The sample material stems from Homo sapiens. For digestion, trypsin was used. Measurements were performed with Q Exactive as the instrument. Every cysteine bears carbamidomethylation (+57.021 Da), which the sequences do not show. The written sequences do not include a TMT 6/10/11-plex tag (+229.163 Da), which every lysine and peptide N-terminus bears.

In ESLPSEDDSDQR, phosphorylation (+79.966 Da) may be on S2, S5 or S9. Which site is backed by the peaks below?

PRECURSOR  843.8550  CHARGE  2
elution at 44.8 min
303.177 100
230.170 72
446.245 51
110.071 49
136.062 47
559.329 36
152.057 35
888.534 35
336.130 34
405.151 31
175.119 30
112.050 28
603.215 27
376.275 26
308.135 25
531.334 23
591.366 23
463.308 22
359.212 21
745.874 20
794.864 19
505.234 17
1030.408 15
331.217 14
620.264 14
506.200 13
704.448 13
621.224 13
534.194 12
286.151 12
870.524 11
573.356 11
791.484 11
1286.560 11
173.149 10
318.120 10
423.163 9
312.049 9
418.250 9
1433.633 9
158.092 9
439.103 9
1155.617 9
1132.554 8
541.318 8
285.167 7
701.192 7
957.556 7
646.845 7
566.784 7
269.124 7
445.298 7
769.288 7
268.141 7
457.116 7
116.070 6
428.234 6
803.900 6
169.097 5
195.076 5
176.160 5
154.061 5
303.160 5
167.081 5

It is on S5, making the peptide ESLPS[Phospho]EDDSDQR. The evidence from b2 at 446.245 and b3 at 559.329 fits S5 and not S2. What is seen for y4 at 505.234 and y5 at 620.264 fits S5 and does not fit S9.

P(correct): 0.99
Peak labels:
y1-17	158.092
y1	175.119
cleaved tag	230.170
y2-18	285.167
y2-17	286.151
y2	303.177
a1	331.217
b1	359.212
a2	418.250
b2-18	428.234
b2	446.245
y4	505.234
a3	531.334
b3-18	541.318
b3	559.329
y5	620.264
parent-98^2	794.864
y9-98	1030.408
b10-98	1286.560